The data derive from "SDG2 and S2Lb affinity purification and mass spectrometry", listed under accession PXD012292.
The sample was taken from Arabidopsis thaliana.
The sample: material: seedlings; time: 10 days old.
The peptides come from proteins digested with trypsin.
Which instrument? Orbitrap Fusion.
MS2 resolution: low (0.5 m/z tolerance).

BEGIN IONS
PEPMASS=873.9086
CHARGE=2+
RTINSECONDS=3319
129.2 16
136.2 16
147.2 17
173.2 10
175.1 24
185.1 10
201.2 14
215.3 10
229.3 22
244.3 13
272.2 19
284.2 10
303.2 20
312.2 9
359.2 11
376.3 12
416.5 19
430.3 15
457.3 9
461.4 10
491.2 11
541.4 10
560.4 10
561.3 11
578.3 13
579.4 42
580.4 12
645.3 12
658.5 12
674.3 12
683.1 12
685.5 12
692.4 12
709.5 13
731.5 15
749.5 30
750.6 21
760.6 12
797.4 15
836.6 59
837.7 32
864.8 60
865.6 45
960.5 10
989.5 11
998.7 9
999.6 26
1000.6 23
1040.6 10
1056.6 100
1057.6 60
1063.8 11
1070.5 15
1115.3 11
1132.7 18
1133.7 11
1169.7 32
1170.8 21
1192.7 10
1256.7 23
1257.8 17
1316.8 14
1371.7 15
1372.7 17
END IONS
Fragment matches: 175.1 = y1; 303.2 = y2; 416.5 = y3; 579.4 = y4; 692.4 = y5; 749.5 = y6; 836.6 = y7; 999.6 = y8; 1056.6 = y9; 1169.7 = y10; 1256.7 = y11; 1371.7 = y12; 229.3 = b2; 376.3 = b3; 491.2 = b4; 578.3 = b5; 731.5 = y6-H2O; 359.2 = b3-NH3; 561.3 = b5-NH3; 674.3 = b6-NH3; 201.2 = a2; 864.8 = prec-H2O++; 136.2 = immonium Y; 580.4 = y4 isotope; 837.7 = y7 isotope; 1057.6 = y9 isotope; 1170.8 = y10 isotope; 1257.8 = y11 isotope
Putative peptide: NNM(ox)DSLGYSGIYIQR (0.99)
Modifications: oxidation on M3; Molecular formula: C74H115N21O26S; Calculated mass: 1745.8043 Da; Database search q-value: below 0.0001; Observed mass: 1745.803 Da; Residues the ladder does not order: none